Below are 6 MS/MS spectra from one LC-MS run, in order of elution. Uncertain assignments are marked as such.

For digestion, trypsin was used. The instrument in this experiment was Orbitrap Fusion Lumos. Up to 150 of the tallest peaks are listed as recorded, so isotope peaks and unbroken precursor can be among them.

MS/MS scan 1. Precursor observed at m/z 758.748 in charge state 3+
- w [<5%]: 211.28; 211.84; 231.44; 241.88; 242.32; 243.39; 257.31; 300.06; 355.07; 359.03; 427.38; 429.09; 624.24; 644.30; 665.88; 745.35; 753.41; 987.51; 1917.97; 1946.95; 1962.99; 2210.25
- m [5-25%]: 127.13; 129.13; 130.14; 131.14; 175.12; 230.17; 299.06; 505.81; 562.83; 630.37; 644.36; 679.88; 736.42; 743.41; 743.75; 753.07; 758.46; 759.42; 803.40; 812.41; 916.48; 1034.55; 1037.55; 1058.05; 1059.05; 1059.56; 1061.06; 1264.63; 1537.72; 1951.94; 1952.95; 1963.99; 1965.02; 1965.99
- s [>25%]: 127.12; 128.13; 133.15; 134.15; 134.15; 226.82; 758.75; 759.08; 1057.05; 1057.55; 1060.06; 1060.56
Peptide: (tmtpro)-K(tmtpro)GSENYALT(fo)TNQGVR
Reliability: 0.45
Next best: (tmtpro)-K(tmtpro)GSENYALTT(fo)NQGVR (prob. 0.45); other (prob. 0.10)
Precursor neutral mass: 2273.222 Da
Peak labels (top candidate): 175.12 y1, 803.40 y7, 916.48 y8, 987.51 y9, 1264.63 y11, 1537.72 y14, 505.81 b4(2+), 562.83 b5(2+), 644.36 b6(2+), 679.88 b7(2+), 736.42 b8(2+), 753.07 precursor-NH3(3+), 758.75 precursor(3+), 127.12 reporter, 127.13 reporter, 128.13 reporter, 129.13 reporter, 130.14 reporter, 131.14 reporter, 133.15 reporter, 134.15 reporter, 134.15 reporter, 753.41 precursor-NH3(3+) 13C, 759.08 precursor(3+) 13C

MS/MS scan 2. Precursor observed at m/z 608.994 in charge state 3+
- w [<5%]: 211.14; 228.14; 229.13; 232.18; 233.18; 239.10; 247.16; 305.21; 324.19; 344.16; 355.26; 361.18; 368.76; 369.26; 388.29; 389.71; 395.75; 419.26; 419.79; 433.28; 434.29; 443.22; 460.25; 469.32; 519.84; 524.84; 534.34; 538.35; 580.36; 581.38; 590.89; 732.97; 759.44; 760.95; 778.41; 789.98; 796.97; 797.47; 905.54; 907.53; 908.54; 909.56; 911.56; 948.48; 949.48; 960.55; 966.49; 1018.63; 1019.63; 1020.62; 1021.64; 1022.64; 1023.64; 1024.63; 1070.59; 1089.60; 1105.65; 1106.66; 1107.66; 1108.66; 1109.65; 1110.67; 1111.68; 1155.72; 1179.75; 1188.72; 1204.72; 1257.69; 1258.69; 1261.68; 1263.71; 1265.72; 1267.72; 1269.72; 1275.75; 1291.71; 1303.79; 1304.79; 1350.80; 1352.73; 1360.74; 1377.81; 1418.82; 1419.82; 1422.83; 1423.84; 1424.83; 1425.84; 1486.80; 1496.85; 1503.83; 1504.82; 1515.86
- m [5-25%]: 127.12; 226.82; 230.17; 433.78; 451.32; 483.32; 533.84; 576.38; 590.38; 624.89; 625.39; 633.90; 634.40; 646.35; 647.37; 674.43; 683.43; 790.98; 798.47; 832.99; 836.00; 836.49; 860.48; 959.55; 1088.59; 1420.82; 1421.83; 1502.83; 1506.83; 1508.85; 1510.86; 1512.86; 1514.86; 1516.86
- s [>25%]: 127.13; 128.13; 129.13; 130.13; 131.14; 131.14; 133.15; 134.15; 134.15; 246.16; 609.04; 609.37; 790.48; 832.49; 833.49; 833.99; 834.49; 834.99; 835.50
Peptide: (tmtpro)-NIN(deam)MTSYASSK(tmtpro)
Reliability: 0.70
Next best: other (prob. 0.30)
Precursor neutral mass: 1823.960 Da
Peak labels: 451.32 y1, 538.35 y2, 625.39 y3, 419.26 b1, 647.37 b3, 778.41 b4, 966.49 b6, 948.48 b6-H2O, 305.21 whole tag, 127.12 reporter, 127.13 reporter, 128.13 reporter, 129.13 reporter, 130.13 reporter, 131.14 reporter, 131.14 reporter, 133.15 reporter, 134.15 reporter, 134.15 reporter, 949.48 b6-H2O 13C

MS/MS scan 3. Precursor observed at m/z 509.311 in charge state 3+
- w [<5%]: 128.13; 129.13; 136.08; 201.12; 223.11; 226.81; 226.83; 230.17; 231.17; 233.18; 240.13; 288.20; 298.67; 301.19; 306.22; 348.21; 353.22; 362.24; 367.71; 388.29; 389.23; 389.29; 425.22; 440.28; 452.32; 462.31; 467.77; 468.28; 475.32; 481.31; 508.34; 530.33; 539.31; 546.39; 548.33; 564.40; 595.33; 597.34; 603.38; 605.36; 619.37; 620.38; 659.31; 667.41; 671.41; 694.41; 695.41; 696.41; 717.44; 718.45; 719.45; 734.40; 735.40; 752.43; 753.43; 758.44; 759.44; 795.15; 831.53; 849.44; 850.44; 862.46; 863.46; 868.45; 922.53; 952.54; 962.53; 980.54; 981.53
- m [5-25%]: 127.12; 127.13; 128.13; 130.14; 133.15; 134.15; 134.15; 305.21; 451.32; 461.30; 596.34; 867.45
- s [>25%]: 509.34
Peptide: none found
Precursor neutral mass: 1524.911 Da

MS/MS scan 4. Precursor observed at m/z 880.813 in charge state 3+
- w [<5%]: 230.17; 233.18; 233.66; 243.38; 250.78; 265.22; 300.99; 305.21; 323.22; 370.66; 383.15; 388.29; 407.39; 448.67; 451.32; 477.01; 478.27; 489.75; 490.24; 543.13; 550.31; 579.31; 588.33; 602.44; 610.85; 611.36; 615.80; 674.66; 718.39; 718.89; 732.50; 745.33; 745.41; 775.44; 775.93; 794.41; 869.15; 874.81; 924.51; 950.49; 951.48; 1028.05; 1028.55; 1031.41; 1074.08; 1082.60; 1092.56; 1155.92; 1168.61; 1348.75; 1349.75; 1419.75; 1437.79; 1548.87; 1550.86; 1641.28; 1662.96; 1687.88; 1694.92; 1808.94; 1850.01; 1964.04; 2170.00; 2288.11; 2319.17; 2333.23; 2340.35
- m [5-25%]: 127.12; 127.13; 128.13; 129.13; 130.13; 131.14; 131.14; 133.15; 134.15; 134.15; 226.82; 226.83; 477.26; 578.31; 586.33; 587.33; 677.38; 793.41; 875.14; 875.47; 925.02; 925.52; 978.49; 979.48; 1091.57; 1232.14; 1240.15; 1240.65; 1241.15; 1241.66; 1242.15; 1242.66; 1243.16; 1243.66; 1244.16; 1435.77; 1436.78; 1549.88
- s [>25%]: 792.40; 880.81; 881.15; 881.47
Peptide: (tmtpro)-GDTVDWILSESN(deam)K(tmtpro)PTVNR
Reliability: 0.85
Next best: other (prob. 0.15)
Formula: C103[13C]14H188N26[15N]4O38; Share of listed intensity explained: 67%; Precursor neutral mass: 2639.417 Da
Peak labels: 586.33 y5, 610.85 y8(2+), 1349.75 y9, 1436.78 y10, 718.89 y10(2+), 1549.88 y11, 775.44 y11(2+), 1662.96 y12, 925.02 y13(2+), 1964.04 y14, 1082.60 y16(2+), 477.26 b2, 578.31 b3, 677.38 b4, 792.40 b5, 978.49 b6, 1091.57 b7, 1028.05 b13(2+), 1419.75 y10-NH3, 1074.08 y16-NH3(2+), 550.31 a3, 874.81 precursor-H2O(3+), 880.81 precursor(3+), 305.21 whole tag, 127.12 reporter, 127.13 reporter, 128.13 reporter, 129.13 reporter, 130.13 reporter, 131.14 reporter, 131.14 reporter, 133.15 reporter, 134.15 reporter, 134.15 reporter, 478.27 b2 13C, 579.31 b3 13C, 587.33 y5 13C, 588.33 y5 13C2, 611.36 y8(2+) 13C, 775.93 y11(2+) 13C, 793.41 b5 13C, 794.41 b5 13C2, 875.14 precursor-H2O(3+) 13C, 875.47 precursor-H2O(3+) 13C2, 881.15 precursor(3+) 13C, 881.47 precursor(3+) 13C2, 925.52 y13(2+) 13C, 979.48 b6 13C, 1028.55 b13(2+) 13C, 1437.79 y10 13C

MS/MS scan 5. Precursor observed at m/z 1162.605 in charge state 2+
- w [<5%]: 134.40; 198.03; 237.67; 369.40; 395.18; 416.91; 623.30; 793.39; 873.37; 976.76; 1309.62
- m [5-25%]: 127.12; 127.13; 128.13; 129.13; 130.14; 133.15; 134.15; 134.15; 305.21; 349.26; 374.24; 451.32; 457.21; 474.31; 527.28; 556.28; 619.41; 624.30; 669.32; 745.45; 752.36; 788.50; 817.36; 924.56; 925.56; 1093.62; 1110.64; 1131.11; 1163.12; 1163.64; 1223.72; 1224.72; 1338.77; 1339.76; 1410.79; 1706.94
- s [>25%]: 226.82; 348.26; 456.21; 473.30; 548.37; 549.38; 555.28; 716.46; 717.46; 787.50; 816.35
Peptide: (tmtpro)-C(triox)VNM(ox)VADLWHAPAPK(tmtpro)
Reliability: 0.90
Next best: none
Formula: C90[13C]14H164N22[15N]4O29S2; Share of listed intensity explained: 64%; Precursor neutral mass: 2323.195 Da
Peak labels: 451.32 y1, 548.37 y2, 619.41 y3, 716.46 y4, 787.50 y5, 924.56 y6, 1110.64 y7, 1223.72 y8, 456.21 b1, 555.28 b2, 669.32 b3, 816.35 b4, 1093.62 y7-NH3, 752.36 b4-CH4SO, 527.28 a2, 395.18 internal WHA, 305.21 whole tag, 127.12 reporter, 127.13 reporter, 128.13 reporter, 129.13 reporter, 130.14 reporter, 133.15 reporter, 134.15 reporter, 134.15 reporter, 457.21 b1 13C, 549.38 y2 13C, 556.28 b2 13C, 717.46 y4 13C, 788.50 y5 13C, 817.36 b4 13C, 925.56 y6 13C, 1224.72 y8 13C

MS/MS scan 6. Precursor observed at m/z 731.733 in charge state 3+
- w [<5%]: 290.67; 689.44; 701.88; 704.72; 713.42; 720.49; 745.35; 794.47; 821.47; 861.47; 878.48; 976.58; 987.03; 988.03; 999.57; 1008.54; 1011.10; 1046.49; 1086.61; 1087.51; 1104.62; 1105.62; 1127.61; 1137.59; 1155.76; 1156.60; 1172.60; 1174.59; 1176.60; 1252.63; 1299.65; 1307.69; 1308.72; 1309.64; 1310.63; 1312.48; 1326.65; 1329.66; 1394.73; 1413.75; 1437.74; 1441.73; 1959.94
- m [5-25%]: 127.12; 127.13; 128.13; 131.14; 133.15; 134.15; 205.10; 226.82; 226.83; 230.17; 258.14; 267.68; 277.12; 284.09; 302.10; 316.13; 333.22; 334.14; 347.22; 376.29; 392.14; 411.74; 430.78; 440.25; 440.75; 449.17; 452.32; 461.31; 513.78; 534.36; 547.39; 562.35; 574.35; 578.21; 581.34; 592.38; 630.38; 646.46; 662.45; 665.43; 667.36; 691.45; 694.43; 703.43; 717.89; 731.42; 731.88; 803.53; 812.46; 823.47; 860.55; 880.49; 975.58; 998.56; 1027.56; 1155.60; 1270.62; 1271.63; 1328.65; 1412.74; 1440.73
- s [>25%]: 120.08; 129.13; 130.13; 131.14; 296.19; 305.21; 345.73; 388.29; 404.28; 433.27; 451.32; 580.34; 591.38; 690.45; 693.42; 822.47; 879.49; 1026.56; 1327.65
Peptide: (tmtpro)-QFIEGFEEGIVGMK(tmtpro) isolated at M+1
Reliability: 0.99
Next best: none
Formula: C88[13C]14H160N18[15N]4O28S; Share of listed intensity explained: 48%; Precursor neutral mass: 2192.177 Da (M+1 peak)
Peak labels: 451.32 y1, 433.27 b1, 580.34 b2, 693.42 b3, 822.47 b4, 879.49 b5, 1026.56 b6, 1155.60 b7, 861.47 b5-H2O, 1008.54 b6-H2O, 1137.59 b7-H2O, 665.43 a3, 794.47 a4, 998.56 a6, 1127.61 a7, 316.13 internal EGF-H2O, 334.14 internal EGF, 120.08 F immonium, 305.21 whole tag, 127.12 reporter, 127.13 reporter, 128.13 reporter, 129.13 reporter, 130.13 reporter, 131.14 reporter, 131.14 reporter, 133.15 reporter, 134.15 reporter, 452.32 y1 13C, 581.34 b2 13C, 694.43 b3 13C, 823.47 b4 13C, 880.49 b5 13C, 999.57 a6 13C, 1027.56 b6 13C, 1156.60 b7 13C